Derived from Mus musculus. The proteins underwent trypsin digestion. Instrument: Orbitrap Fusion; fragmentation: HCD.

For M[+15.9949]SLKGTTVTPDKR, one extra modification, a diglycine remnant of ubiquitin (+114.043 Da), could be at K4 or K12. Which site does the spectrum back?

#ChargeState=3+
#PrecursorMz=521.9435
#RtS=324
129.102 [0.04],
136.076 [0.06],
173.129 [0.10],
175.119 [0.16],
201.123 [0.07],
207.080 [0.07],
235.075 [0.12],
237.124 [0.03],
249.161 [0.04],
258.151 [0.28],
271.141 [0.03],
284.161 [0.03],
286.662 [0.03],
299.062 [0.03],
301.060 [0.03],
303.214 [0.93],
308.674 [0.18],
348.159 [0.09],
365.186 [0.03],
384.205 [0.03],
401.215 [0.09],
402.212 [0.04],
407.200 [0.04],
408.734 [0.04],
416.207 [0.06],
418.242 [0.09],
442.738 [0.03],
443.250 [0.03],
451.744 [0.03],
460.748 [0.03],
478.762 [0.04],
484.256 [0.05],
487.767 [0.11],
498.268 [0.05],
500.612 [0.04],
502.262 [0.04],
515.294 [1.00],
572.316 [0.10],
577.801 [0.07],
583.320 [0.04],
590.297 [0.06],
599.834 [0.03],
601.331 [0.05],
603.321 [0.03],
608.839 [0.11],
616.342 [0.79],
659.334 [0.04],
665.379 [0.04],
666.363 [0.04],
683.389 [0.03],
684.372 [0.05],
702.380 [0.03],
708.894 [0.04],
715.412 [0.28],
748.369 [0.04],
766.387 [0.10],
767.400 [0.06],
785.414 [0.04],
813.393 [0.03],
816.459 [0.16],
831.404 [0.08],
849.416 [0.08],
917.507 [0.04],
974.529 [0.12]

The site that agrees with y2 at 303.214, y4 at 515.294 and y5 at 616.342 is K4 and not K12. The site of modification is K4; the peptide is M[+15.9949]SLK[+114.0429]GTTVTPDKR.

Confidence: 99%
Matched peaks: 173.13 [int. SL-CO], 175.12 [y1], 201.12 [int. SL], 207.08 [a2], 235.08 [b2], 258.15 [y4++], 284.16 [b3-CH4SO], 303.21 [y2], 308.67 [y5++], 348.16 [b3], 401.22 [y3-NH3], 408.73 [y7++], 416.21 [b7-H2O++], 418.24 [y3], 478.76 [y9-H2O++], 487.77 [y9++], 498.27 [y4-NH3], 500.61 [precursor-CH4SO+++], 502.26 [int. K[+114.0429]GTT], 515.29 [y4], 583.32 [b5-CH4SO], 590.30 [b4], 599.83 [y10-H2O++], 608.84 [y10++], 616.34 [y5], 665.38 [y11++], 684.37 [b6-CH4SO], 708.89 [y12++], 715.41 [y6], 748.37 [b6], 785.41 [b7-CH4SO], 816.46 [y7], 831.40 [b7-H2O], 849.42 [b7], 917.51 [y8], 974.53 [y9]